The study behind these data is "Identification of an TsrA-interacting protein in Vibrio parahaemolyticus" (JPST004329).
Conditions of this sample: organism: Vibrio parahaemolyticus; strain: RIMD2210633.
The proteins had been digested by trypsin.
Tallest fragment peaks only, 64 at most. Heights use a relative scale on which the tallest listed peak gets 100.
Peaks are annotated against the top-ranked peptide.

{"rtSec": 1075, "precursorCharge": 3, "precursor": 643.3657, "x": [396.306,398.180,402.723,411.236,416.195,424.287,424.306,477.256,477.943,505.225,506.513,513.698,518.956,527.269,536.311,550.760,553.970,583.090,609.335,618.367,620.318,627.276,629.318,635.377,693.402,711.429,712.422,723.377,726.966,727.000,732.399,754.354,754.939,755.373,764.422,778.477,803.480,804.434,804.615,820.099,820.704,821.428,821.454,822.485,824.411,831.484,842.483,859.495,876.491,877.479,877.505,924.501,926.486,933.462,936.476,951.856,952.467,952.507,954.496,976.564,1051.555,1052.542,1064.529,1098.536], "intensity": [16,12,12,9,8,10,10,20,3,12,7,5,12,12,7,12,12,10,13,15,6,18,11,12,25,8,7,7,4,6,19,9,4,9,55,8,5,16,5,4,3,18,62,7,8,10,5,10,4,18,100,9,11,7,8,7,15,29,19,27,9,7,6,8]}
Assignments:
y4	536.311
y5	635.377
y6	764.422
y7	877.505
y8	976.564
b4	424.287
b7	693.402
b8	821.454
b8++	411.236
b9	952.507
b10	1051.555
y7-H2O	859.495
y10-H2O++	609.335
b8-NH3	804.434
b8-NH3++	402.723
a9	924.501
Peptide candidates:
#1 KPVVPGDQMVIEVEFLK - 99%
Mods: none; Precursor error: +13.7 ppm; Explained intensity: 47%; Bond coverage: 8 of 16; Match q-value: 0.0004; Residues whose order the peaks leave open: K1-V4, P5-D7, E14-K17